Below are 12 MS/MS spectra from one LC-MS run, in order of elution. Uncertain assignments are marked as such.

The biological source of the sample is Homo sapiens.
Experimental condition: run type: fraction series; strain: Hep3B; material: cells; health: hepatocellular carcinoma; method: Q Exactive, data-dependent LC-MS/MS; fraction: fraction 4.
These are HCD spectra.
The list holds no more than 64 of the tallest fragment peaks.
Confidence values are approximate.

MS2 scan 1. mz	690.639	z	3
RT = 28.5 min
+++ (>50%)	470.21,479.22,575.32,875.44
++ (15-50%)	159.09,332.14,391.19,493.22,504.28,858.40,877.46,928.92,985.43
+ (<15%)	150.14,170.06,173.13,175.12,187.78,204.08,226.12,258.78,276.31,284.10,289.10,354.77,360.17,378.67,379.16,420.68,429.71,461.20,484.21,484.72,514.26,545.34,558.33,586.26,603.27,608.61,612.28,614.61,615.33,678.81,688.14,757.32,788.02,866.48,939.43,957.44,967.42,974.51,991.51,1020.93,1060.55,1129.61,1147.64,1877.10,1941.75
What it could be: {"[Carbamyl]-AEQMFGEMEVWNAISER": "90%"}
Fragment assignments: 875.44 = y_7, 575.32 = y_5, 159.09 = immonium W, 504.28 = y_4, 391.19 = y_3, 175.12 = y_1, 974.51 = y_8, 429.71 = y_7-NH3^2+

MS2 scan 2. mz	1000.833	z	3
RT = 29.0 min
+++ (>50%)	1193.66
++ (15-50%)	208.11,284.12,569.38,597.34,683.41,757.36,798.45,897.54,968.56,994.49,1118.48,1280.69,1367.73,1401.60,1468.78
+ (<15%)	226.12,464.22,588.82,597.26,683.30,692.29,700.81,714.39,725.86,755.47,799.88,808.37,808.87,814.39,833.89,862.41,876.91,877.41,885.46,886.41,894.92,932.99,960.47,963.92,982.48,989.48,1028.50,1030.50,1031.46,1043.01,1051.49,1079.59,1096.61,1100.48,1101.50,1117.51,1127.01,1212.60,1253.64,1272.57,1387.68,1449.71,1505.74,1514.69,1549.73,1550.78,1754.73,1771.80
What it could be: {"QPPGTQQSHSSPGEITSSPQGLDNPALLR picked at isotope +1": "90%"}
Fragment assignments: 1193.66 = y_11, 597.34 = y_11^2+, 1118.48 = b_11-NH3, 1367.73 = y_13, 968.56 = y_9, 1401.60 = b_14-NH3, 1468.78 = y_14, 683.41 = y_6, 1280.69 = y_12, 208.11 = b_2-H2O, 757.36 = b_15-H2O^2+, 798.45 = y_7, 569.38 = y_5, 994.49 = precursor-H2O^3+, 284.12 = int PGE, 1387.68 = y_27^2+, 932.99 = y_18^2+, 1514.69 = b_15-NH3, 1031.46 = b_10-NH3, 1117.51 = b_11-H2O, 700.81 = b_14-H2O^2+, 894.92 = b_18-H2O^2+, 464.22 = b_5-NH3, 808.87 = b_16-NH3^2+ iso1, 1096.61 = y_10, 226.12 = b_2, 1101.50 = b_22^2+, 1079.59 = y_10-NH3, 1272.57 = b_13-NH3, 808.37 = b_16-NH3^2+, 588.82 = y_11-NH3^2+

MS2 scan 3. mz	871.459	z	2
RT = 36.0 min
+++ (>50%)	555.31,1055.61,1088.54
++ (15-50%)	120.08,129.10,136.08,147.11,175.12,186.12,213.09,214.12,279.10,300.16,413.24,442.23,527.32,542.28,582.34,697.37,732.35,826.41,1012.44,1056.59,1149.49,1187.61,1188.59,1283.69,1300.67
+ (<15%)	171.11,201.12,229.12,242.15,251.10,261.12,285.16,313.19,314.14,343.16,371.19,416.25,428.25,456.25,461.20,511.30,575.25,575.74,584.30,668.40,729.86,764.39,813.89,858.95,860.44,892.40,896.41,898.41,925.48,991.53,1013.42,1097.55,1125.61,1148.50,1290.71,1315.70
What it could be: {"GLEAALVYVEN[Deamidated]AHVAGK": "99%"}
Fragment assignments: 1088.54 = y_10, 555.31 = b_6, 1187.61 = y_11, 129.10 = y_1-H2O, 186.12 = y_2-H2O, 136.08 = immonium Y, 442.23 = b_5, 697.37 = y_7, 300.16 = b_3, 826.41 = y_8, 582.34 = y_6, 527.32 = a_6, 147.11 = y_1, 925.48 = y_9, 171.11 = b_2, 511.30 = y_5, 371.19 = b_4

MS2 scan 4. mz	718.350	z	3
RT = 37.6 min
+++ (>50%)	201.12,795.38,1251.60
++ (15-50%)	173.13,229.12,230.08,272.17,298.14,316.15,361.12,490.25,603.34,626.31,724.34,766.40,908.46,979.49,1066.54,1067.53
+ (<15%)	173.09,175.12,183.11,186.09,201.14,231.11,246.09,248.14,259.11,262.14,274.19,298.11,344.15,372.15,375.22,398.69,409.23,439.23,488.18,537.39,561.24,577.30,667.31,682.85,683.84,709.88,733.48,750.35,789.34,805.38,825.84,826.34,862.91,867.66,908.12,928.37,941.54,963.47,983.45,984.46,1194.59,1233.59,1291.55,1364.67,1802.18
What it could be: {"DLSLDNMIGQSAIAGEEHPR": "99%"}
Fragment assignments: 201.12 = a_2, 795.38 = y_7, 1251.60 = y_12, 724.34 = y_6, 908.46 = y_8, 229.12 = b_2, 1066.54 = y_10, 298.14 = b_3-H2O, 272.17 = y_2, 490.25 = y_9^2+, 626.31 = y_12^2+, 316.15 = b_3, 230.08 = int DN, 979.49 = y_9, 361.12 = int DNM, 682.85 = y_13^2+, 805.38 = y_15^2+, 409.23 = y_3, 246.09 = int NM, 862.91 = y_16^2+, 1233.59 = y_12-H2O, 789.34 = b_7, 1194.59 = y_11, 667.31 = y_5, 175.12 = y_1, 186.09 = int GQ

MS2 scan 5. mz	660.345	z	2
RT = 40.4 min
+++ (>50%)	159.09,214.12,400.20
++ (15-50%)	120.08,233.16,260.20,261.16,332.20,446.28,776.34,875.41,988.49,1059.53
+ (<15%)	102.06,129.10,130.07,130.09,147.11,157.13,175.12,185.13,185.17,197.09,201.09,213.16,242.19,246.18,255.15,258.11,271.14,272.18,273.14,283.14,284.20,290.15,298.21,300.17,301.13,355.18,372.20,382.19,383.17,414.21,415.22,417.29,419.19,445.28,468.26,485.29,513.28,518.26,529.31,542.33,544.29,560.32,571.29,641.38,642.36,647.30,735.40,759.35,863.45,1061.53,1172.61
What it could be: {"FLALVEEVEDR": "99%"}
Fragment assignments: 233.16 = a_2, 1059.53 = y_9, 875.41 = y_7, 261.16 = b_2, 120.08 = immonium F, 332.20 = b_3, 776.34 = y_6, 988.49 = y_8, 175.12 = y_1, 647.30 = y_5, 518.26 = y_4, 290.15 = y_2, 417.29 = a_4, 445.28 = b_4, 102.06 = immonium E, 298.21 = int LAL, 419.19 = y_3, 284.20 = int ALV, 1172.61 = y_10

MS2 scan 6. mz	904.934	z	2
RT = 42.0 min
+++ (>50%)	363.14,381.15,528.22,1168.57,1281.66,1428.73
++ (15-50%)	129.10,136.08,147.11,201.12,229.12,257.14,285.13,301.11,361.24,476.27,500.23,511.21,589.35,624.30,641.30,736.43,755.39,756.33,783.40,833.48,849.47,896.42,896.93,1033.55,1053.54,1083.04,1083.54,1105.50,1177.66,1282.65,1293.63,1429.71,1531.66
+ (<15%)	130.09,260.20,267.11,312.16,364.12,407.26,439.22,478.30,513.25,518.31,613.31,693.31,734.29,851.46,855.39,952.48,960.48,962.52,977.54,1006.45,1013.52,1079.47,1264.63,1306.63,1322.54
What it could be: {"NEHFLN[Deamidated]TTDFLDTIK": "90%"}
Fragment assignments: 1168.57 = y_10, 381.15 = b_3, 1281.66 = y_11, 528.22 = b_4, 363.14 = b_3-H2O, 1428.73 = y_12, 285.13 = int HF, 1053.54 = y_9, 641.30 = b_5, 783.40 = y_13^2+, 147.11 = y_1, 201.12 = int LN[Deamidated]-CO, 736.43 = y_6, 229.12 = int LN[Deamidated], 361.24 = y_3, 476.27 = y_4, 500.23 = a_4, 129.10 = y_1-H2O, 257.14 = int HF-CO, 896.42 = precursor-NH3^2+, 756.33 = b_6, 589.35 = y_5, 1531.66 = b_13-H2O, 364.12 = b_3-NH3, 260.20 = y_2, 130.09 = y_1-NH3, 513.25 = int HFLN[Deamidated], 1264.63 = y_11-NH3, 613.31 = a_5, 851.46 = y_7, 267.11 = int EH

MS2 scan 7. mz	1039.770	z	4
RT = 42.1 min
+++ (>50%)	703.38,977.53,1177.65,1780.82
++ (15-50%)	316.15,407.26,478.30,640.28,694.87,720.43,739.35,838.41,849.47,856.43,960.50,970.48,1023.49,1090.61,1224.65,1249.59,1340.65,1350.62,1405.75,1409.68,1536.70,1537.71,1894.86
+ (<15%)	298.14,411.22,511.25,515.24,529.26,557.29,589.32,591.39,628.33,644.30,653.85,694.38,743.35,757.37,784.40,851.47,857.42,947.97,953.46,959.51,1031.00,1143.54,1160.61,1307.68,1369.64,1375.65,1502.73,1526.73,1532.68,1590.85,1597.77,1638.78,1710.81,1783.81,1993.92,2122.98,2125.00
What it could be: {"[Carbamyl]-QITKLYNLFLKIDATQVEVNPFGETPEGQVVC[Carbamidomethyl]FDAK picked at isotope +1": "35%", "[Carbamyl]-QITKLYN[Deamidated]LFLKIDATQVEVNPFGETPEGQVVC[Carbamidomethyl]FDAK": "25%", "[Carbamyl]-QITKLYNLFLKIDATQ[Deamidated]VEVNPFGETPEGQVVC[Carbamidomethyl]FDAK": "15%", "[Carbamyl]-QITKLYNLFLKIDATQVEVN[Deamidated]PFGETPEGQVVC[Carbamidomethyl]FDAK": "10%", "something else": "15%"}
Fragment assignments for the first candidate: 1780.82 = y_16, 1249.59 = y_11, 1894.86 = y_17, 316.15 = y_3-NH3, 640.28 = y_5, 1350.62 = y_12, 739.35 = y_6, 1537.71 = y_14 iso1, 1536.70 = y_14, 838.41 = y_7, 1023.49 = y_9, 1375.65 = y_25^2+, 2122.98 = y_19, 1993.92 = y_18

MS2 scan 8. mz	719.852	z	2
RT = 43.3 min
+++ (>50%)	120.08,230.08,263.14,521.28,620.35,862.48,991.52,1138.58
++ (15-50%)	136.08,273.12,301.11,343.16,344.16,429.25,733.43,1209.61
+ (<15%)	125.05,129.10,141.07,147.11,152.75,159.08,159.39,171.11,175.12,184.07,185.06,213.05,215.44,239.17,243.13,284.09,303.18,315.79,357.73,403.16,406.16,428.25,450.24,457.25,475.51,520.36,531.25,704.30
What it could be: {"NN[Deamidated]AFEELVAFQR": "50%", "N[Deamidated]NAFEELVAFQR": "50%"}
Fragment assignments for the first candidate: 1138.58 = y_9, 230.08 = b_2, 991.52 = y_8, 120.08 = immonium F, 521.28 = y_4, 862.48 = y_7, 620.35 = y_5, 733.43 = y_6, 273.12 = a_3, 301.11 = b_3, 1209.61 = y_10, 175.12 = y_1, 284.09 = b_3-NH3, 450.24 = y_3, 406.16 = int FEE, 213.05 = b_2-NH3, 171.11 = int VA, 303.18 = y_2, 243.13 = int EL

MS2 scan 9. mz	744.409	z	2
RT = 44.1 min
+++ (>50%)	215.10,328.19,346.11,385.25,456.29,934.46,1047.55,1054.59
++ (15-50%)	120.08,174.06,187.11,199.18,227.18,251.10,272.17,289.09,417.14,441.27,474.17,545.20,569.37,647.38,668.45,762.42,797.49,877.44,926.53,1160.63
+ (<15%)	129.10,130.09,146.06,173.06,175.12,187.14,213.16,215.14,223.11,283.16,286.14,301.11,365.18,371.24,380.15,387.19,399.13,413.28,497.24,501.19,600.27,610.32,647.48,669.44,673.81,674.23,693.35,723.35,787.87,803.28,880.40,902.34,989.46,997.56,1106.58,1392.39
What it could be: {"DVLLLGN[Deamidated]DYIVPR": "99%"}
Fragment assignments: 934.46 = y_8, 328.19 = b_3, 215.10 = b_2, 1047.55 = y_9, 647.38 = y_5, 441.27 = b_4, 187.11 = a_2, 272.17 = y_2, 877.44 = y_7, 762.42 = y_6, 1160.63 = y_10, 199.18 = int LL-CO, 227.18 = int LL, 175.12 = y_1, 371.24 = y_3, 173.06 = int GN[Deamidated], 413.28 = a_4, 286.14 = int LGN[Deamidated], 213.16 = int VL

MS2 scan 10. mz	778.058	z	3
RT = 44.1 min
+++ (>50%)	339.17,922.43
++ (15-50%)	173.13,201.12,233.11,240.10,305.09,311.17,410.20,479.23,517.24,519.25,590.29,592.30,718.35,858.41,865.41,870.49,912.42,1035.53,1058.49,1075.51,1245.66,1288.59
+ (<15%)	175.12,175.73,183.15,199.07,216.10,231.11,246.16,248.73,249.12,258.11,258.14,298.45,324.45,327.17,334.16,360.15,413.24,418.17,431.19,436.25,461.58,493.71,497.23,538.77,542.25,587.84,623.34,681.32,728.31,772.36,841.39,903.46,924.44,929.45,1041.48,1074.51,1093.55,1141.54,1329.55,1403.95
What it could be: {"QQVASLETNDPILGFQATNER picked at isotope +1": "70%", "Q[Deamidated]QVASLETNDPILGFQATNER": "20%"}
Fragment assignments for the first candidate: 922.43 = y_8, 339.17 = b_3-NH3, 1035.53 = y_9, 410.20 = b_4-NH3, 201.12 = int SL, 590.29 = y_5, 240.10 = b_2-NH3, 173.13 = int SL-CO, 519.25 = y_4, 718.35 = y_6, 1245.66 = y_11, 865.41 = y_7, 623.34 = y_11^2+, 1093.55 = y_20-NH3^2+, 175.12 = y_1, 497.23 = b_5-NH3, 258.14 = int VAS, 216.10 = int TN

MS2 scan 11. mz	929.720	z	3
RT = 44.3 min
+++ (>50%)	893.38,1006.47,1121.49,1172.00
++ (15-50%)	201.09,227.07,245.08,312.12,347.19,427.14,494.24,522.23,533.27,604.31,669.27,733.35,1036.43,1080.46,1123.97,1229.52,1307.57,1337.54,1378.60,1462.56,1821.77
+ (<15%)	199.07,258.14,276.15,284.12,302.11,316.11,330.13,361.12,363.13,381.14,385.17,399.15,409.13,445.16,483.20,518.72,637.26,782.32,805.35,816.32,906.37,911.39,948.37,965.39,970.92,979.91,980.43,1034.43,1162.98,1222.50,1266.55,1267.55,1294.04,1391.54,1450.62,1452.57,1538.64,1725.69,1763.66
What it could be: {"EAEDPSAEHPWC[Carbamidomethyl]AWDIC[Carbamidomethyl]EAWAEK": "99%"}
Fragment assignments: 1172.00 = y_19^2+, 893.38 = y_7, 1121.49 = y_9, 1006.47 = y_8, 522.23 = int PSAEH, 1821.77 = y_14, 201.09 = b_2, 312.12 = b_3-H2O, 533.27 = y_4, 245.08 = int ED, 604.31 = y_5, 347.19 = y_3, 1307.57 = y_10, 733.35 = y_6, 427.14 = b_4-H2O, 1229.52 = y_20^2+, 1462.56 = b_13-H2O, 1378.60 = y_11, 227.07 = int ED-H2O, 276.15 = y_2, 361.12 = int C[Carbamidomethyl]EA, 911.39 = y_14^2+, 445.16 = b_4, 1538.64 = y_12, 1294.04 = y_21^2+, 258.14 = y_2-H2O, 385.17 = int PSAE, 330.13 = b_3, 948.37 = b_9-H2O, 302.11 = int WD, 816.32 = int PWC[Carbamidomethyl]AWD, 1763.66 = b_15-H2O, 970.92 = y_15-H2O^2+, 1391.54 = b_12-H2O, 316.11 = int AED

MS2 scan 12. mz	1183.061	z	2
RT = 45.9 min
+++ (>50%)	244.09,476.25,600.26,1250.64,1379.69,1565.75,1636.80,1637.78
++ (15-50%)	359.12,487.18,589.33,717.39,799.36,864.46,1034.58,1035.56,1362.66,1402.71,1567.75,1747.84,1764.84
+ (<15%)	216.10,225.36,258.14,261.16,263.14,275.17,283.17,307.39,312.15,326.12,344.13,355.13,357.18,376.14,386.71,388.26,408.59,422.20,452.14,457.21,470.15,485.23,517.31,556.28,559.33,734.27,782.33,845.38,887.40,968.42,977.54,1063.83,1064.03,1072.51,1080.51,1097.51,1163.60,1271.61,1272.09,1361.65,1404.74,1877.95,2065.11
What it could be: {"DQDQLQAWESEGLFQISQNK picked at isotope +1": "90%"}
Fragment assignments: 476.25 = y_4, 1636.80 = y_14, 1565.75 = y_13, 1250.64 = y_11, 244.09 = b_2, 1379.69 = y_12, 600.26 = b_5, 487.18 = b_4, 864.46 = y_7, 799.36 = b_7, 717.39 = y_6, 1764.84 = y_15, 589.33 = y_5, 1747.84 = y_15-NH3, 359.12 = b_3, 1362.66 = y_12-NH3, 261.16 = y_2, 1877.95 = y_16, 968.42 = b_8-NH3, 470.15 = b_4-NH3, 782.33 = b_7-NH3, 1163.60 = y_10, 1361.65 = y_12-H2O, 977.54 = y_8, 357.18 = int DQL, 485.23 = int QDQL, 216.10 = a_2